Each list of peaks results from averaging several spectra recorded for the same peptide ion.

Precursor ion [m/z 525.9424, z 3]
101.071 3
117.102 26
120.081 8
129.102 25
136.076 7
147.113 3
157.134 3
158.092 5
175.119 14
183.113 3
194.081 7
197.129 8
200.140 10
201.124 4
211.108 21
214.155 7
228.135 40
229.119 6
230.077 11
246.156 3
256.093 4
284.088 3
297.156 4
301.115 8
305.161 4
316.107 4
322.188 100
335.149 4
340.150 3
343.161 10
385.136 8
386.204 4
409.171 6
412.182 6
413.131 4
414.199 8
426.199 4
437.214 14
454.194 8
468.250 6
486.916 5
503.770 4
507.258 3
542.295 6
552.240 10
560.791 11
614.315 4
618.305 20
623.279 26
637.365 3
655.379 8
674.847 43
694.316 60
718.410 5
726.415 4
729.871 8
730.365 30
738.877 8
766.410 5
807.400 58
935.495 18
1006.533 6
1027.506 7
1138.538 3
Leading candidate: VQIDNAKLAADDFR
ID confidence: very high
Modifications: none
Formula: C68H110N20O23
Monoisotopic mass: 1574.8053 Da
Share of listed intensity explained: 73%
Order taken from the database: none
Peak labels: 101.071 (immonium Q) | 120.081 (immonium F) | 158.092 (y1-NH3) | 175.119 (y1) | 200.140 (a2) | 201.124 (internal-ID-CO) | 211.108 (b2-NH3) | 228.135 (b2) | 229.119 (internal-ID) | 230.077 (internal-DN) | 301.115 (internal-DNA) | 305.161 (y2-NH3) | 322.188 (y2) | 343.161 (internal-IDN) | 414.199 (internal-IDNA) | 437.214 (y3) | 468.250 (y8^2+) | 503.770 (y9^2+) | 552.240 (y4) | 560.791 (y10^2+) | 618.305 (y11^2+) | 623.279 (y5) | 674.847 (y12^2+) | 694.316 (y6) | 729.871 (y13-H2O^2+) | 730.365 (y13-NH3^2+) | 738.877 (y13^2+) | 807.400 (y7) | 935.495 (y8) | 1006.533 (y9)

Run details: This sample is of Homo sapiens origin. Spectra were acquired by HCD fragmentation.